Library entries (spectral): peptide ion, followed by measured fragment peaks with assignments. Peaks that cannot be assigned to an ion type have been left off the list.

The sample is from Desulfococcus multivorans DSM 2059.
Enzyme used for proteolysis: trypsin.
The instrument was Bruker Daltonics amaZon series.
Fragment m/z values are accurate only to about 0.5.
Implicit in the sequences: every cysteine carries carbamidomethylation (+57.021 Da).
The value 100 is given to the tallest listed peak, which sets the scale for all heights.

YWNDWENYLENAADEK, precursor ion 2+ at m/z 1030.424
276.00 12 y2
350.13 11 b2
391.22 29 y3
462.18 14 y4
464.38 4 b3
533.20 23 y5
579.22 43 b4
647.26 44 y6
758.29 5 y7-18
765.23 19 b5
776.33 58 y7
798.81 4 y13^2
855.88 21 y14^2
876.25 15 b6-18
889.46 42 y8
894.33 42 b6
991.38 14 b7-17
1008.29 6 b7
1052.49 17 y9
1148.54 17 y10-18
1154.42 7 b8-17
1166.57 100 y10
1171.55 32 b8
1267.53 14 b9-17
1268.64 8 b9-17+i
1277.49 4 y11-18
1284.62 27 b9
1295.61 43 y11
1396.66 5 b10-17
1413.56 29 b10
1481.65 37 y12
1596.65 26 y13
1669.72 28 b13
1710.77 5 y14
1784.71 40 b14
1913.82 4 b15
1914.77 4 b15+i
Estimated confidence: 99%

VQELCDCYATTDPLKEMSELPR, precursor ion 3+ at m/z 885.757
227.94 4 b2
357.06 2 b3
470.18 3 b4
600.30 5 y10^2
658.02 4 y11^2
745.22 4 b6
794.46 2 y14^2
880.02 18 precursor-18^3
947.01 2 y16-18^2
955.97 7 y16^2
1013.52 6 y17^2
1027.92 3 b17^2
1093.51 14 y18^2
1135.96 3 b19^2
1150.48 15 y19^2
1205.45 3 y20-18^2
1214.55 100 y20^2
Estimated confidence: 99%

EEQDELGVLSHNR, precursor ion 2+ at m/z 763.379
426.24 33 y3
502.17 23 b4
513.30 100 y4
514.27 30 y4+i
626.35 70 y5
634.81 55 y11^2
1013.49 39 b9
1024.75 33 y9
1025.62 27 y9+i
Estimated confidence: 99%

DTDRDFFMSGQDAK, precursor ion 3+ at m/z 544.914
368.61 21 y7^2
442.25 4 y8^2
449.16 25 b7^2
514.76 57 b8^2
518.33 22 y5
539.15 100 precursor-18^3
558.21 15 b9^2
605.24 41 y6
736.35 17 y7
743.81 7 b13^2
897.34 8 b7
898.21 6 b7+i
Estimated confidence: 99%